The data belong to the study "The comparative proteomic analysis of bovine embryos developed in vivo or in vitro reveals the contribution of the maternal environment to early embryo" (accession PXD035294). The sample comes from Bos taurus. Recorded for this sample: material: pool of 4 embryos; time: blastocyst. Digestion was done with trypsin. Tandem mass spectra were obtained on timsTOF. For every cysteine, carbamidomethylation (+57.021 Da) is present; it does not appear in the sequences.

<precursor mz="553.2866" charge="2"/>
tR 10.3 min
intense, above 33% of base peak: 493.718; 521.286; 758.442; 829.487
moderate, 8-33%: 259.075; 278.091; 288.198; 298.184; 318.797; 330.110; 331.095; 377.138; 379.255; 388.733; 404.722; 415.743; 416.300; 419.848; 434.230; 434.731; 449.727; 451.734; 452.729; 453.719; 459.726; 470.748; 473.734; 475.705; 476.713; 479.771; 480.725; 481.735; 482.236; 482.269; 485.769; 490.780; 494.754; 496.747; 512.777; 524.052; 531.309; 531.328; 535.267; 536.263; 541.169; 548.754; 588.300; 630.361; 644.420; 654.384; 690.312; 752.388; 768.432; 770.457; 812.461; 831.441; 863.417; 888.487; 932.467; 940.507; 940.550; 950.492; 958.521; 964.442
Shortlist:
1) M(+15.99)EANIDRIK (prob. 0.99)
Modifications: oxidation on M1 | Share of listed intensity explained: 34% | Cleavages seen: 6 of 8 | Source protein: Guanine nucleotide-binding protein G(I)/G(S)/G(O) subunit gamma-2 (GNG2, P63212) | Taxon: Bos taurus | Neutral mass: 1104.559 Da
What each peak is: b2-H2O (259.075), b3-H2O (330.110), y3 (416.300), y8++ (479.771), prec-CH4SO++ (521.286), y4 (531.328), y5 (644.420), y6 (758.442), y7-NH3 (812.461), y7 (829.487), y8-H2O (940.507), y8 (958.521)